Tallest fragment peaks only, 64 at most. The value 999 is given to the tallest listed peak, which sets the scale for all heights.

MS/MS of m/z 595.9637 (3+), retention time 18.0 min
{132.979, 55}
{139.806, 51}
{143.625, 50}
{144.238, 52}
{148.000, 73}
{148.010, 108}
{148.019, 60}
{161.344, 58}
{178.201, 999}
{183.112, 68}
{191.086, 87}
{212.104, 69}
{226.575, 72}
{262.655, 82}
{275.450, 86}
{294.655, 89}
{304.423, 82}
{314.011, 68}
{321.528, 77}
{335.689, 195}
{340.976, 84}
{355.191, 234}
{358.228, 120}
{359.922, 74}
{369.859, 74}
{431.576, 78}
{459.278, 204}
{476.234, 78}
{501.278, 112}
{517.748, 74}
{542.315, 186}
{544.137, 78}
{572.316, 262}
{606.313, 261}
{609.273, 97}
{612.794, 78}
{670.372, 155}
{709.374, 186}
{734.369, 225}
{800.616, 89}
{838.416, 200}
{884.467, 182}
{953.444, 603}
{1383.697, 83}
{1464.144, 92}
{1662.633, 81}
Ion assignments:
y4 501.278
y5 572.316
y6 709.374
y6^2 355.191
y7 838.416
y8 953.444
b1 358.228
b2 459.278
b3 606.313
b4 734.369
b3-CH4SO 542.315
b4-CH4SO 670.372
b6-CH4SO 884.467
Putative peptide: [TMT6plex]-QTM[Oxidation]QVDEHARPQT (99%)
Modifications: a TMT 6/10/11-plex tag on the N-terminus and oxidation on M3
Molecular formula: C70[13C]4H121N22[15N]O26S
Calculated monoisotopic mass: 1784.8678 Da
Precursor mass error: +0.8 ppm
Bonds covered: 9 of 12
Taxon: Mus musculus
Residues the ladder does not order: R10-T13

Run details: Material from Mus musculus was analysed. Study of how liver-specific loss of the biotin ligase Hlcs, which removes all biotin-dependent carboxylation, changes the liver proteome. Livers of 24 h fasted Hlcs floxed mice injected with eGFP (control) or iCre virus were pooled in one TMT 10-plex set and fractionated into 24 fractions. Sample conditions: run type: fraction series; material: liver; genotype: Hlcs floxed; time: 24 h fasted; tmt mix: eGFP-injected control and iCre-injected Hlcs liver knockout; fraction: 16. The protease here was trypsin. Mass spectrometer Orbitrap Fusion Lumos, fragmentation HCD.